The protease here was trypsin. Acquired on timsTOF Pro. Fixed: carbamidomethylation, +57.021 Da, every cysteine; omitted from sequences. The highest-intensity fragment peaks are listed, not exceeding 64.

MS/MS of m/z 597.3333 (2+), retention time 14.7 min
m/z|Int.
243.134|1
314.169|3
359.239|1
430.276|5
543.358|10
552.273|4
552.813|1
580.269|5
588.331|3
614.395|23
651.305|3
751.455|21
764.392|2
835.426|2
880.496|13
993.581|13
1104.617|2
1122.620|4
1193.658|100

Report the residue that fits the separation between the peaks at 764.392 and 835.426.
Taking the difference yields 71.034, in agreement with alanine (A), residue mass 71.037.

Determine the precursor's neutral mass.
Neutral mass = 2 × (m/z − 1.00728) = 1192.652 Da.

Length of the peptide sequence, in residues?
Residue count: 11.

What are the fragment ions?
precursor (1193.658), y6 (614.395), y7 (751.455), y8 (880.496), y9 (993.581), y5 (543.358), b5 (580.269), y4 (430.276), a5 (552.273), y10 (1122.620), b3 (314.169), b6 (651.305), precursor-H2O^2+ (588.331), y10-H2O (1104.617), b7 (764.392), b8 (835.426), y10-H2O^2+ (552.813), internal EL (243.134), y3 (359.239)

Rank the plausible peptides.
{"AELEHALALAR": "almost certain"}

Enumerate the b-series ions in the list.
b3, b5, b6, b7 and b8.

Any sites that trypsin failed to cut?
None were missed.